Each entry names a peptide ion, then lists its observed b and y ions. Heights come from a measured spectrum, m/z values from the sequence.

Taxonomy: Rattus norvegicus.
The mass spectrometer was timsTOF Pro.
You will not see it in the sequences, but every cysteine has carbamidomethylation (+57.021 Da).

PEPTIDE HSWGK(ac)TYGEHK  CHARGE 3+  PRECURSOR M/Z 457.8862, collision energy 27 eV
225.098(220) b2
235.622(144) y4(2+)
284.172(337) y2
317.153(178) y5(2+)
319.656(12) b5(2+)
367.677(78) y6(2+)
370.180(110) b6(2+)
411.178(130) b3
413.214(110) y3
451.711(114) b7(2+)
452.730(108) y7(2+)
468.199(156) b4
470.236(1000) y4
480.222(129) b8(2+)
574.280(98) y9(2+)
613.273(214) b10(2+)
617.796(252) y10(2+)
633.299(833) y5
638.305(532) b5
734.347(856) y6
739.352(185) b6
904.452(48) y7
959.437(12) b8
961.474(48) y8
1088.480(74) b9

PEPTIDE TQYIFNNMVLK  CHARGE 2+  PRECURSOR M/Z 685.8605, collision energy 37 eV
230.114(335) b2
393.177(171) b3
490.306(405) y4
604.349(1000) y5
718.392(418) y6
865.460(437) y7
978.544(367) y8
1141.607(310) y9

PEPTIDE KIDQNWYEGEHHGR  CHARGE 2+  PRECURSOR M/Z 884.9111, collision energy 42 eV
506.258(757) y4
635.301(357) y5
692.322(614) y6
785.394(1000) b6
821.365(686) y7
984.428(843) y8
1077.500(157) b8
1170.508(457) y9
1284.550(343) y10
1537.682(514) b12

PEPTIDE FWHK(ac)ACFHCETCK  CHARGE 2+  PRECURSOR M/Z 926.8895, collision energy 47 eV
307.143(169) y2
334.155(766) b2
408.191(974) y3
471.214(883) b3
537.234(909) y4
641.319(584) b4
697.264(727) y5
712.357(714) b5
834.323(624) y6
872.387(727) b6
981.392(636) y7
1141.422(818) y8
1212.459(1000) y9
1382.565(416) y10

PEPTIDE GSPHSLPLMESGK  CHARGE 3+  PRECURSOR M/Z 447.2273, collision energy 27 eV
291.166(712) y3
381.197(874) y7(2+)
420.209(676) y4
466.204(432) b5
549.784(640) y10(2+)
551.249(1000) y5
579.289(459) b6
598.311(658) y11(2+)
664.333(514) y6
676.341(919) b7
761.386(432) y7
789.425(225) b8
874.470(270) y8

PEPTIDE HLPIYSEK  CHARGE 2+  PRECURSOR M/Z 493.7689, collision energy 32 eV
251.150(730) b2
276.155(741) y2
363.187(450) y3
461.287(217) b4
526.251(349) y4
624.350(217) b5
639.335(339) y5
711.382(238) b6
736.388(1000) y6
840.425(233) b7
849.472(635) y7

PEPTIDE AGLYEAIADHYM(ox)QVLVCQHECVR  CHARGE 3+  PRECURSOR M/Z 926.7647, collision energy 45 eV
434.218(831) y3
563.261(987) y4
600.784(1000) y9(2+)
740.332(117) b13(2+)
789.867(662) b14(2+)
846.409(909) b15(2+)
869.397(117) y13(2+)
988.409(390) y7
1087.477(286) y8
1299.630(532) y10
1302.588(545) b22(2+)

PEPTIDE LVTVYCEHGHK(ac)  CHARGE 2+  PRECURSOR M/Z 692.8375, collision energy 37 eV
213.160(78) b2
314.207(456) b3
326.182(174) y2
383.204(308) y3
413.276(88) b4
520.263(410) y4
576.339(116) b5
649.305(630) y5
736.370(88) b6
809.336(844) y6
865.412(85) b7
972.399(1000) y7
1002.471(229) b8
1059.493(63) b9
1071.468(355) y8
1172.515(534) y9
1196.552(17) b10
1271.584(76) y10